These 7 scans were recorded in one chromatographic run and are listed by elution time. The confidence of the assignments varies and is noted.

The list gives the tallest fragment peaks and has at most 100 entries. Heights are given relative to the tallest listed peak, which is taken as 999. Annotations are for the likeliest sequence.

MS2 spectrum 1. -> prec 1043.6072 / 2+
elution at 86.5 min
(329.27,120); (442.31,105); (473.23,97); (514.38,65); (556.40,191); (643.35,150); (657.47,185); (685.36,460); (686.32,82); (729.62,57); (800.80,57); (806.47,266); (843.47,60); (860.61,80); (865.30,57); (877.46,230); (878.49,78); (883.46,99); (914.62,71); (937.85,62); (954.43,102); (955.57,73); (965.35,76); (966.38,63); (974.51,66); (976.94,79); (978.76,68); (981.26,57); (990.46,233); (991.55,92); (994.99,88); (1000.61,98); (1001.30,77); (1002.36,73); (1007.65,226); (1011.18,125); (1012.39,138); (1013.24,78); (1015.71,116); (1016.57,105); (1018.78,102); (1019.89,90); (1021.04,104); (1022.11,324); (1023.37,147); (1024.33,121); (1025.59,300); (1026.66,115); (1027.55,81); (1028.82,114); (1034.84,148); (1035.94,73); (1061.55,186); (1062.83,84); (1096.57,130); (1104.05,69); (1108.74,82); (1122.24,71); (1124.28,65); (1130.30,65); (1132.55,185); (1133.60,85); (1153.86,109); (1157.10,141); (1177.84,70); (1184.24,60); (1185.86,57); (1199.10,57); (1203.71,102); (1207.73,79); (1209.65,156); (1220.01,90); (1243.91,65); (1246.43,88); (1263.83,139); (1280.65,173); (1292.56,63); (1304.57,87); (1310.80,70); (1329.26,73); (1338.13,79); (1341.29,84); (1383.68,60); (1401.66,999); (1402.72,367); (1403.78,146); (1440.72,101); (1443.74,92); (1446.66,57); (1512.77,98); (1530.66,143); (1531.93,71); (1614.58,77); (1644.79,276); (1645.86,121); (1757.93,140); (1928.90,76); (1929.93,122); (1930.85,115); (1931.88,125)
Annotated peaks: 329.27 is b_1, 442.31 is b_2, 473.23 is y_2, 556.40 is b_3, 643.35 is y_4, 685.36 is b_4, 686.32 is b_4 13C, 806.47 is y_5, 877.46 is y_6, 878.49 is y_6 13C, 883.46 is b_6, 954.43 is b_7, 955.57 is b_7 13C, 990.46 is y_7, 991.55 is y_7 13C, 1025.59 is b_8, 1026.66 is b_8 13C, 1034.84 is p-H2O^2, 1061.55 is y_8, 1096.57 is b_9, 1132.55 is y_9, 1133.60 is y_9 13C, 1203.71 is y_10, 1209.65 is b_10, 1280.65 is b_11, 1304.57 is y_11, 1383.68 is y_12-H2O, 1401.66 is y_12, 1402.72 is y_12 13C, 1443.74 is b_12, 1512.77 is y_13-H2O, 1530.66 is y_13, 1644.79 is y_14, 1645.86 is y_14 13C, 1757.93 is y_15
Hits: {"(tmt)-VINEPTAAALAYGLD(-h2o)K(tmt)": 0.90}

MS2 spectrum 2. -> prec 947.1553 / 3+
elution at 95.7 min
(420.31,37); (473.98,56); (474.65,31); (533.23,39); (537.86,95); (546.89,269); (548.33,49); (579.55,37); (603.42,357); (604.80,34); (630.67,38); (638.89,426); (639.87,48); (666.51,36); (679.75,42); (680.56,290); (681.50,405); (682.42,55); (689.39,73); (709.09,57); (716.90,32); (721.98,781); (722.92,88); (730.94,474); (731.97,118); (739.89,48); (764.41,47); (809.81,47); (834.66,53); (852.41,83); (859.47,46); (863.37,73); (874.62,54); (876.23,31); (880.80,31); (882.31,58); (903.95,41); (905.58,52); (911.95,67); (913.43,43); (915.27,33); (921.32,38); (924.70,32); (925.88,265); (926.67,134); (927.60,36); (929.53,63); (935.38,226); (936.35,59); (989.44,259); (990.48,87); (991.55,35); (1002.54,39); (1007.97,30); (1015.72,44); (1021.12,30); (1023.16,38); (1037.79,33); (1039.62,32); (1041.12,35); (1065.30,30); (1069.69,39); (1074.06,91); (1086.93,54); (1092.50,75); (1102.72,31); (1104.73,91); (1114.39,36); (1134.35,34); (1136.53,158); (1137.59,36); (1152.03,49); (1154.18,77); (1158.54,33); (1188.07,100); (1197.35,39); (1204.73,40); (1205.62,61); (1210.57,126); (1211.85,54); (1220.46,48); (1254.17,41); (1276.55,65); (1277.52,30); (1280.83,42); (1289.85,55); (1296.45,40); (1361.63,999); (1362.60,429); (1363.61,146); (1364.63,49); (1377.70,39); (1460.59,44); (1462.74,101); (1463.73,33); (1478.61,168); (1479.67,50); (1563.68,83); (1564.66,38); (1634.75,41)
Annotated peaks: 420.31 is y_4, 533.23 is y_5, 537.86 is b_8-H2O^2, 546.89 is b_8^2, 603.42 is b_9^2, 638.89 is b_10^2, 681.50 is y_12^2, 730.94 is b_12-H2O^2, 739.89 is b_12^2, 764.41 is b_5, 852.41 is b_14^2, 863.37 is b_6, 925.88 is b_15^2, 989.44 is y_9, 990.48 is y_9 13C, 1092.50 is b_8, 1136.53 is y_10, 1137.59 is y_10 13C, 1154.18 is b_19^2, 1205.62 is b_9, 1210.57 is b_20^2, 1254.17 is b_21^2, 1276.55 is b_10, 1277.52 is b_10 13C, 1361.63 is y_12, 1362.60 is y_12 13C, 1377.70 is b_11, 1462.74 is y_13, 1463.73 is y_13 13C, 1478.61 is b_12, 1479.67 is b_12 13C, 1563.68 is y_14, 1564.66 is y_14 13C, 1634.75 is y_15
Hits: {"(tmt)-GHN(-nh3)GWVTQIATTPQFPDMILSASR": 0.45, "(tmt)-GHNGWVTQ(-nh3)IATTPQFPDMILSASR": 0.25}
Localization is not certain.

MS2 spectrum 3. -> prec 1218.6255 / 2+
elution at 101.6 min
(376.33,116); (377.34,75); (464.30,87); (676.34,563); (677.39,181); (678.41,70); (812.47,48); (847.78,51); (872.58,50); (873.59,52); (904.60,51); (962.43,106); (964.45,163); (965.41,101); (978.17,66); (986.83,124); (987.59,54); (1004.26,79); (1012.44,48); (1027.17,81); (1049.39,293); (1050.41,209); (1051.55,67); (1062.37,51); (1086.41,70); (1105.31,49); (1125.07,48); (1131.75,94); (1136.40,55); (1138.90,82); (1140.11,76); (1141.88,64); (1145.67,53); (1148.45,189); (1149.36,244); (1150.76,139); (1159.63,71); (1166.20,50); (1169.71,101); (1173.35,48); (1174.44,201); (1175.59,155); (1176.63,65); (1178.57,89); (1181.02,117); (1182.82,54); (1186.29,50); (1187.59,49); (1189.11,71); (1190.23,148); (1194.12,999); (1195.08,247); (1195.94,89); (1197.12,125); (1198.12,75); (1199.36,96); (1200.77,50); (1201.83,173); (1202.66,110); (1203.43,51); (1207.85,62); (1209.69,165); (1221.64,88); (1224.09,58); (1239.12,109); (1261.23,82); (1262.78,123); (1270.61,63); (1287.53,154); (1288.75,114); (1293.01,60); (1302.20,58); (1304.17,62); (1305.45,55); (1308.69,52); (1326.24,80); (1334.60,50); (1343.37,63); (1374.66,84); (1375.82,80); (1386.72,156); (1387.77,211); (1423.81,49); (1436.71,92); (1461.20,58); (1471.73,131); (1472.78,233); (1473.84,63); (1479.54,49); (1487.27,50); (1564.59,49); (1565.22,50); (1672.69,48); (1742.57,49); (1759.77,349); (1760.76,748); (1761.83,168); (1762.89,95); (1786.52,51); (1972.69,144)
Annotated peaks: 376.33 is y_1, 464.30 is b_2, 676.34 is b_4, 962.43 is y_5, 964.45 is b_7, 965.41 is b_7 13C, 1049.39 is y_6, 1050.41 is y_6 13C, 1148.45 is y_7, 1174.44 is b_9, 1175.59 is b_9 13C, 1270.61 is b_10-NH3, 1287.53 is b_10, 1374.66 is y_9, 1375.82 is y_9 13C, 1386.72 is b_11, 1471.73 is y_10, 1672.69 is y_12, 1759.77 is y_13
Hits: {"(tmt)-FSPN(deam)SSNPIIVSC(nem)GWDK(tmt) at M+1": 0.90}

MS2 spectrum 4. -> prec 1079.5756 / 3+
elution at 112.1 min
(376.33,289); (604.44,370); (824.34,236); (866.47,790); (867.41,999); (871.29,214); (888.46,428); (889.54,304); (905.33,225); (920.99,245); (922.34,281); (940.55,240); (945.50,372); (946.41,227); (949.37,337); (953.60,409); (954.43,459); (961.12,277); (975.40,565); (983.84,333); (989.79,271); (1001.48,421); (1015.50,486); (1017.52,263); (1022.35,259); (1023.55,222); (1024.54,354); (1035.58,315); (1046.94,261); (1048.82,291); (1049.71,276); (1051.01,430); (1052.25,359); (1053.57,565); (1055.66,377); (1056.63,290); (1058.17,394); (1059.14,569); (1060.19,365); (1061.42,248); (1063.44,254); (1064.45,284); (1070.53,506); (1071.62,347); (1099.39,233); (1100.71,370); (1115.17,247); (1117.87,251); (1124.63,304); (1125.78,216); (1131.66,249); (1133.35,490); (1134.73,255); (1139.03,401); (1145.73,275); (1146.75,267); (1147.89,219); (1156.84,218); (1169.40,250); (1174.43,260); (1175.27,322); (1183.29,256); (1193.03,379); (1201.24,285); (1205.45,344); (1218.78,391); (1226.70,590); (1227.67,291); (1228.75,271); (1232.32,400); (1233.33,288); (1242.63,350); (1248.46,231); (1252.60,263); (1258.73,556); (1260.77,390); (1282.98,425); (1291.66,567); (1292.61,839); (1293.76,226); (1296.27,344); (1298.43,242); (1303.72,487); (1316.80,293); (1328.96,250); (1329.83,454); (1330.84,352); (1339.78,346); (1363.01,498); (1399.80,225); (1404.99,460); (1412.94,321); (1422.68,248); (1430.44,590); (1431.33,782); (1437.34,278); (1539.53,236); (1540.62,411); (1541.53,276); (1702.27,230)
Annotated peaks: 376.33 is y_1, 604.44 is y_3, 888.46 is y_5, 889.54 is y_5 13C, 945.50 is b_7, 946.41 is b_7 13C, 954.43 is b_15^2 or b_23^3, 983.84 is y_14^2, 989.79 is b_16^2, 1001.48 is y_6, 1053.57 is b_17^2, 1117.87 is b_18^2, 1174.43 is b_19^2, 1232.32 is y_19^2, 1252.60 is b_10-H2O, 1258.73 is y_8, 1282.98 is y_20^2, 1316.80 is b_21^2, 1329.83 is y_9, 1330.84 is y_9 13C, 1404.99 is y_22^2
Hits: {"(tmt)-VVMITGDN(deam)PLTAC(nem)HVAQELHFIDK(tmt) at M+1": 0.50, "(tmt)-VVMITGDNPLTAC(nem)HVAQ(deam)ELHFIDK(tmt) at M+1": 0.15}

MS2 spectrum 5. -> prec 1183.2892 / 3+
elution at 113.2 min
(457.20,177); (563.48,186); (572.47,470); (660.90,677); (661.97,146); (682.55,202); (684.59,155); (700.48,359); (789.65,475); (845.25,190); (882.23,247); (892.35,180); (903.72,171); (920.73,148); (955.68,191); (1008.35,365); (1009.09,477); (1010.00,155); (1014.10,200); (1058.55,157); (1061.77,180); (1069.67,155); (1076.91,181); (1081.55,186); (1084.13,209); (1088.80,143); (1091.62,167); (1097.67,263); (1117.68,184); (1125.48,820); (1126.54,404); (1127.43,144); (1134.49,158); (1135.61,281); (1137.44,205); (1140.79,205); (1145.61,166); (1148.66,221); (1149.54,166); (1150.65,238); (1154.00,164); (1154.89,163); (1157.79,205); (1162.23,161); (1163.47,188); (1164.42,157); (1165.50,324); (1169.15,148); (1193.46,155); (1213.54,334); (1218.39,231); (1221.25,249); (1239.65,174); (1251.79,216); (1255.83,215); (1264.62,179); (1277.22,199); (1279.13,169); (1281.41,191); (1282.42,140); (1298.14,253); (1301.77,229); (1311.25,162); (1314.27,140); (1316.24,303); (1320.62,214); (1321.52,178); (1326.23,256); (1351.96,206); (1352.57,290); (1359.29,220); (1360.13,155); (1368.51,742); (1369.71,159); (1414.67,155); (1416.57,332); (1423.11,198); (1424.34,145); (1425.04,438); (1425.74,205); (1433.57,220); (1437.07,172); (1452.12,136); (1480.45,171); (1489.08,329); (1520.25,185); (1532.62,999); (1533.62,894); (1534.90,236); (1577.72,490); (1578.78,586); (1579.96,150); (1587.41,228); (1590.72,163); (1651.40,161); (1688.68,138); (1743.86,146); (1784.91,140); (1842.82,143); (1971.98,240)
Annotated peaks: 457.20 is y_6^2, 660.90 is b_9^2, 789.65 is y_12^2, 892.35 is b_5, 903.72 is y_14^2, 1008.35 is y_16^2, 1125.48 is y_8, 1126.54 is y_8 13C, 1148.66 is b_7, 1149.54 is b_7 13C, 1251.79 is b_20-H2O^2, 1264.62 is y_21^2, 1320.62 is b_9, 1321.52 is b_9 13C, 1416.57 is b_10-NH3, 1433.57 is b_10, 1532.62 is b_11, 1533.62 is b_11 13C, 1577.72 is y_12, 1578.78 is y_26^2
Hits: {"(tmt)-YASIC(nem)QQN(deam)GIVPIVEPEILPDGDHDLK(tmt)": 0.70, "(tmt)-YASIC(nem)QQ(deam)NGIVPIVEPEILPDGDHDLK(tmt)": 0.15, "(tmt)-YASIC(nem)Q(deam)QNGIVPIVEPEILPDGDHDLK(tmt)": 0.05}
Localization is not certain.

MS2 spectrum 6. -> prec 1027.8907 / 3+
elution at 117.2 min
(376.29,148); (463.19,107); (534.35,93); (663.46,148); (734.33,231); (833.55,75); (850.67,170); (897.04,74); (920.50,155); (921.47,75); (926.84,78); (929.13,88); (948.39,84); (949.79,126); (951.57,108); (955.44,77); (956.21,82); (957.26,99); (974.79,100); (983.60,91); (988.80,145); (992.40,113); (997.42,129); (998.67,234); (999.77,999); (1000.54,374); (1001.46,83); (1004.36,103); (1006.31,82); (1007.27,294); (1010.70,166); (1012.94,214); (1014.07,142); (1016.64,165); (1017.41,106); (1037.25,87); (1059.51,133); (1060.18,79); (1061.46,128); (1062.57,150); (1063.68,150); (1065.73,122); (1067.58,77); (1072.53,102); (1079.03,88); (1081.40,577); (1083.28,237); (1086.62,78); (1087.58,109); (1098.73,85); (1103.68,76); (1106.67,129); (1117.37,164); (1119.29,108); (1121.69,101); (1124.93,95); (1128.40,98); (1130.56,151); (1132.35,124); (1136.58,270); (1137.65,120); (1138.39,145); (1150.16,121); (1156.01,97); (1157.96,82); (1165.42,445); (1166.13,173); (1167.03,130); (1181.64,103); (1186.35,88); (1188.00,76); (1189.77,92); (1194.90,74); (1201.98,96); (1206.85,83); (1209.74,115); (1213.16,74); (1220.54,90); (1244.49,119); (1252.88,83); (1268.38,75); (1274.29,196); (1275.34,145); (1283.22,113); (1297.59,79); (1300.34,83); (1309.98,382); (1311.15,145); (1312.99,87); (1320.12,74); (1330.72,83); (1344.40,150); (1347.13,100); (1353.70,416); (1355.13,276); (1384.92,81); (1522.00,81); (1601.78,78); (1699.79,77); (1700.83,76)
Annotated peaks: 376.29 is y_1, 463.19 is y_2, 534.35 is y_3, 663.46 is y_4, 734.33 is y_5, 833.55 is y_6, 850.67 is b_12^2, 920.50 is y_7, 921.47 is y_7 13C, 999.77 is b_15^2, 1081.40 is b_16^2, 1124.93 is b_17^2, 1165.42 is b_18-H2O^2, 1209.74 is b_19^2, 1213.16 is y_19-H2O^2, 1274.29 is b_20^2, 1309.98 is b_21^2, 1344.40 is b_22-H2O^2, 1699.79 is b_12, 1700.83 is b_12 13C
Hits: {"(tmt)-VVLPC(nem)SVQEYQVGQLYSVAEASK(tmt) at M+1": 0.55, "(tmt)-VVLPC(nem)SVQ(deam)EYQVGQLYSVAEASK(tmt)": 0.30}
A deamidated peptide is hard to tell from a heavier isotope of the unmodified one.

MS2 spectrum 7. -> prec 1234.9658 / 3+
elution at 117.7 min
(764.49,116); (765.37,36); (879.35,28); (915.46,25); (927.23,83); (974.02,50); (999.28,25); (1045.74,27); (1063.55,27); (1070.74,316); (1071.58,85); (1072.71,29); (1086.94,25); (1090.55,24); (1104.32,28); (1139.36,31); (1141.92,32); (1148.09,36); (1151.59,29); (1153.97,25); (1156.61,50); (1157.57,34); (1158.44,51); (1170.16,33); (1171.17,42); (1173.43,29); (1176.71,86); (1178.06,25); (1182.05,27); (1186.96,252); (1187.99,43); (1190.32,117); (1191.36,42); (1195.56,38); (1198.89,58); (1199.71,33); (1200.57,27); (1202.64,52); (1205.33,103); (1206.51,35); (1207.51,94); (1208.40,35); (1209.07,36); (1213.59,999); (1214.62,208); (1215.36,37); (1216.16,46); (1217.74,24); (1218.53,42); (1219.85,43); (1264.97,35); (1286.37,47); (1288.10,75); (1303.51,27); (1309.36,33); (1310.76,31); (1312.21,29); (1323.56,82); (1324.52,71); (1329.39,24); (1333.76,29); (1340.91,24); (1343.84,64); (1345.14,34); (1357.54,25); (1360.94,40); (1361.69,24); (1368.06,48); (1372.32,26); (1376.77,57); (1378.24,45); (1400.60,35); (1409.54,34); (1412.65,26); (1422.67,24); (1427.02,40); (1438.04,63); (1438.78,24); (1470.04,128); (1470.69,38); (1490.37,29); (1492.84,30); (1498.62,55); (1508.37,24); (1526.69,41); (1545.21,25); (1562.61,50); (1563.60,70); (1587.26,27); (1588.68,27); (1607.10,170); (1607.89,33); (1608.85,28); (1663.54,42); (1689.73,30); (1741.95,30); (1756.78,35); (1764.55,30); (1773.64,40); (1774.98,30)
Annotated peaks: 764.49 is y_7, 765.37 is y_7 13C, 927.23 is y_15^2, 1063.55 is y_10, 1070.74 is y_18^2, 1176.71 is y_11, 1190.32 is b_17^2, 1323.56 is y_12, 1324.52 is y_12 13C, 1438.78 is y_13, 1470.04 is b_22^2, 1607.10 is y_27^2
Hits: {"(tmt)-M(ox)LPTYVC(nem)ATPDGTEK(tmt)GDFLALDLGGTNFR at M+1": 0.95}

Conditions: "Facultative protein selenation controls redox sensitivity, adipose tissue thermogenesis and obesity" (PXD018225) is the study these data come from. Taxonomy: Mus musculus. Protein cleavage by trypsin. Mass spectrometer: LTQ Orbitrap Velos. Fragmentation method: CID. Expect fragment mass errors of up to 0.5 m/z.